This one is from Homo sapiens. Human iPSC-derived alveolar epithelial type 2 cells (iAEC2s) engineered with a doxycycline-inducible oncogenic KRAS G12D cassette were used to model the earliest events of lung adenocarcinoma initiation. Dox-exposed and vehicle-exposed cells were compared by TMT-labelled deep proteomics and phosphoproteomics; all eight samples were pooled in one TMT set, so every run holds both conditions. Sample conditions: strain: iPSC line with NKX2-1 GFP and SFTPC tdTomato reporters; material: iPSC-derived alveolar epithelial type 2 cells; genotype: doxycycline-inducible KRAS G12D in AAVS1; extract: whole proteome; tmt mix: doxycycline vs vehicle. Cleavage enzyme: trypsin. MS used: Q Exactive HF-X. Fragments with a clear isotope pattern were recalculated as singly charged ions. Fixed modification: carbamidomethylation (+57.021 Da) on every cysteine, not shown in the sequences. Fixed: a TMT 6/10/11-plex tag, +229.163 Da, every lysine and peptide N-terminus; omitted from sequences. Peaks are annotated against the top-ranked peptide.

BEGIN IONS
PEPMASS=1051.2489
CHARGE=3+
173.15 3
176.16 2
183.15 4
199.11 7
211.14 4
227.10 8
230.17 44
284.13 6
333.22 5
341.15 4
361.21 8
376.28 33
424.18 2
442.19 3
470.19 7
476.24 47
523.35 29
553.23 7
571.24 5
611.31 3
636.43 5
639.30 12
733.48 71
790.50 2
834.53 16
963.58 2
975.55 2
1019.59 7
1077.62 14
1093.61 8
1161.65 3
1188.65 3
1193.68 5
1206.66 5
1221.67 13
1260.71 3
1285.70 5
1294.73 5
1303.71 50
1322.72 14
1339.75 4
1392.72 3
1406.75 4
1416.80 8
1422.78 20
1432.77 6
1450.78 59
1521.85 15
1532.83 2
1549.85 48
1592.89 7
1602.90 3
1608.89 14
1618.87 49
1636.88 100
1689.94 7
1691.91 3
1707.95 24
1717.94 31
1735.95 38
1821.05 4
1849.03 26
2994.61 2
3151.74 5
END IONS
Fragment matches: 376.28 [y1], 523.35 [y2], 636.43 [y3], 733.48 [y4], 834.53 [y5], 963.58 [y6], 1077.62 [y8], 1206.66 [y9], 1303.71 [y10], 1416.80 [y11], 1602.90 [y13], 361.21 [b1], 476.24 [b2], 639.30 [b3], 1093.61 [b5], 1221.67 [b6], 1322.72 [b7], 1450.78 [b8], 1549.85 [b9], 1636.88 [b10], 1735.95 [b11], 1849.03 [b12], 1188.65 [y9-H2O], 1285.70 [y10-H2O], 1432.77 [b8-H2O], 1532.83 [b9-NH3], 1618.87 [b10-H2O], 1717.94 [b11-H2O], 333.22 [a1], 611.31 [a3], 1193.68 [a6], 1294.73 [a7], 1422.78 [a8], 1521.85 [a9], 1608.89 [a10], 1707.95 [a11], 1821.05 [a12], 3151.74 [p], 183.15 [int LP-CO], 199.11 [int TP], 211.14 [int LP], 227.10 [int PE], 284.13 [int PEG], 341.15 [int PEGG], 470.19 [int PEGGE], 571.24 [int PEGGET], 230.17 [cleaved tag]
Candidate sequences:
* MDYPKQTQVSVLPEGGETPLFK: 0.99
Modified residues: only the fixed ones
Formula: C135[13C]12H234N29[15N]3O41S
Theoretical neutral mass: 3150.7244 Da
Intensity explained: 93%
Bonds covered: 19 of 21
From protein: Gelsolin (GSN, P06396)
Protein positions: 369-390
Organism: Homo sapiens